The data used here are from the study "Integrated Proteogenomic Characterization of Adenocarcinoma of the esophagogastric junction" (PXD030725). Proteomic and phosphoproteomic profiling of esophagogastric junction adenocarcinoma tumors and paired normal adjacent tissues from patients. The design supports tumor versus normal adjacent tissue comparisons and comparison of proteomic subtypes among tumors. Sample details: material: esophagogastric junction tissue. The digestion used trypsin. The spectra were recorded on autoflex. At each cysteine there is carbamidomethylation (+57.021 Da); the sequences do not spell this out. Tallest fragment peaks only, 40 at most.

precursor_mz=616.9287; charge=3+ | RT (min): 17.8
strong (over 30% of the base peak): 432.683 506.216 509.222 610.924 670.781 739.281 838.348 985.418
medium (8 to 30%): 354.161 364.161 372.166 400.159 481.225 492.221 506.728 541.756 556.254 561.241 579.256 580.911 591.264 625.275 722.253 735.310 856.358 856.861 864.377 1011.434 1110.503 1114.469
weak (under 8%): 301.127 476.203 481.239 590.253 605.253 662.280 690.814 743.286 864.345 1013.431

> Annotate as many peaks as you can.
364.161 (y_3 +CGK) | 492.221 (y_4 +Q) | 579.256 (y_5 +S) | 739.281 (y_6 +C) | 838.348 (y_7 +V) | 985.418 (y_8 +F) | 1114.469 (y_9 +E) | 670.781 (y_11^2 +PE) | 856.358 (y_14^2 +AYH) | 372.166 (b_3 +HAY) | 509.222 (b_4 +H) | 735.310 (b_6 +PE) | 432.683 (b_7^2 +E) | 1011.434 (b_8 +F) | 506.216 (b_8^2) | 1110.503 (b_9 +V) | 561.241 (y_5-H2O) | 722.253 (y_6-NH3) | 481.225 (a_4) | 610.924 (parent-H2O^3) | 301.127 (internal-YH) | 856.861 (y_14^2 13C)

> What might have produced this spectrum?
HAYHPEEFVCSQCGK
Match probability: 99%